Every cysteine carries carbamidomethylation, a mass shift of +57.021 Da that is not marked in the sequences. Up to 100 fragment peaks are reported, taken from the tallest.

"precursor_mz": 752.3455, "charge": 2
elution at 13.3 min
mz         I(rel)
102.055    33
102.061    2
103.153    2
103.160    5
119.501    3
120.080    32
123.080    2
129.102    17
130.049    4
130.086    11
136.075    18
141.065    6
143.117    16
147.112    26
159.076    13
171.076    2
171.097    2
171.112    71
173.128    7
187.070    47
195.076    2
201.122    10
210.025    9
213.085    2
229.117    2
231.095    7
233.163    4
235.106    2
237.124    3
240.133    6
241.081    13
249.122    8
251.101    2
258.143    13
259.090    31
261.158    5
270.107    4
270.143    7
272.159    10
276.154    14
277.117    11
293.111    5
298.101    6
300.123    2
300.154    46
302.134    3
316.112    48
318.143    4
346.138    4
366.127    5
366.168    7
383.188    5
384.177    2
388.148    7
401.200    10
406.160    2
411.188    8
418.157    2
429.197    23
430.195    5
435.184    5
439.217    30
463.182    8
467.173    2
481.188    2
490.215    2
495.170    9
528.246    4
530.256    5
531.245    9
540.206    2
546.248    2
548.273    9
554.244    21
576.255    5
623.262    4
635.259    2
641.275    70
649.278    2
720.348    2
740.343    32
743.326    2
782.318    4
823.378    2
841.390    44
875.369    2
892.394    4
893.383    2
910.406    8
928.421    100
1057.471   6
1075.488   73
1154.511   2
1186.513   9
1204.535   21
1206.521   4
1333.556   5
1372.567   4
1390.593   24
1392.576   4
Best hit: LGEEFSTVSDYEK
Confidence in the match: 99%
Runners-up: nothing close
Modifications: none; Molecular formula: C66H98N14O26; Calculated mass: 1502.6777 Da; Error: -0.8 ppm; Bonds covered: 12 of 12; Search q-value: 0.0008; Source protein: UTP--glucose-1-phosphate uridylyltransferase 1 (uppA, P08800); Protein positions: 435-447; Organism: Dictyostelium discoideum; Neutral mass: 1502.676 Da; Residues the ladder does not order: none
Ions assigned: Imm-E (102.055); Imm-F (120.080); y1-H2O (129.102); y1-NH3 (130.086); Imm-Y (136.075); a2 (143.117); y1 (147.112); internal GE-CO (159.076); b2 (171.112); internal TV-CO (173.128); internal GE (187.070); internal TV (201.122); internal EE-CO (231.095); internal FS (235.106); internal EE-H2O (241.081); internal EF-CO (249.122); y2-H2O (258.143); internal EE (259.090); a3 (272.159); y2 (276.154); internal EF (277.117); internal YE (293.111); internal GEE-H2O (298.101); b3 (300.154); internal VSD (302.134); internal GEE (316.112); internal SDY (366.127); internal EEF-H2O (388.148); a4 (401.200); internal EEF (406.160); b4-H2O (411.188); b4 (429.197); y3 (439.217); internal GEEF (463.182); internal SDYE (495.170); y4 (554.244); y5-H2O (623.262); y5 (641.275); y6 (740.343); y7-H2O (823.378); y7 (841.390); y8-H2O (910.406); y8 (928.421); y9-H2O (1057.471); y9 (1075.488); y10-H2O (1186.513); y10 (1204.535); y12 (1390.593)

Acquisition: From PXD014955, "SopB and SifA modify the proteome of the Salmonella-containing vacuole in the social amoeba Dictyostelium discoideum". Species listed for the study: Dictyostelium discoideum and Salmonella enterica subsp. enterica serovar Typhimurium str. 14028S. The study asks how the Salmonella Typhimurium effectors SopB and SifA remodel the Salmonella-containing vacuole in the amoeba Dictyostelium discoideum. Fractions enriched in the vacuoles were isolated from amoebae infected with wild-type, sopB or sifA bacteria and analysed by gel-fractionated shotgun proteomics. The sample: fraction: gel slice 5. Digestion enzyme: trypsin. Measured on Q Exactive (HCD).